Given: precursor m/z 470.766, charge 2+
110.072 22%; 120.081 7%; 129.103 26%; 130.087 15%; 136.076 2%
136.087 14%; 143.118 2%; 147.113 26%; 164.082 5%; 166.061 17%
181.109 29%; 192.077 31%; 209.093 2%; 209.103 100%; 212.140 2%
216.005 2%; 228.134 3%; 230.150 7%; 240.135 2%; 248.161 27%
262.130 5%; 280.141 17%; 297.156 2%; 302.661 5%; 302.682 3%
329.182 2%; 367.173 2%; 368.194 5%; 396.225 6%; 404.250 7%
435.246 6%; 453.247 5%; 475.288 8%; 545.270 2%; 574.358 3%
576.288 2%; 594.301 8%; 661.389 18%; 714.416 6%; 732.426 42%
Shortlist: {"AHASVAGVTK": 0.99}
Mods: none
Elemental formula: C40H69N13O13
Monoisotopic mass: 939.5138 Da
Explained intensity: 77%
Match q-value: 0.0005
Stretches of unproven order: none
Annotated peaks: [(110.072, "imm H"), (129.103, "y1-H2O"), (130.087, "y1-NH3"), (147.113, "y1"), (181.109, "a2"), (209.103, "b2"), (228.134, "int VAG"), (230.150, "y2-H2O"), (248.161, "y2"), (262.130, "b3-H2O"), (280.141, "b3"), (329.182, "int ASVA"), (367.173, "b4"), (404.250, "y4"), (435.246, "y9 2+"), (475.288, "y5"), (574.358, "y6"), (576.288, "b7-H2O"), (594.301, "b7"), (661.389, "y7"), (714.416, "y8-H2O"), (732.426, "y8")]

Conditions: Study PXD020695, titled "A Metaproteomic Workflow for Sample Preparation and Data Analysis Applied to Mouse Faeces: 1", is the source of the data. Peptides were produced with trypsin as the protease. How were the spectra acquired? On Q Exactive HF, using HCD.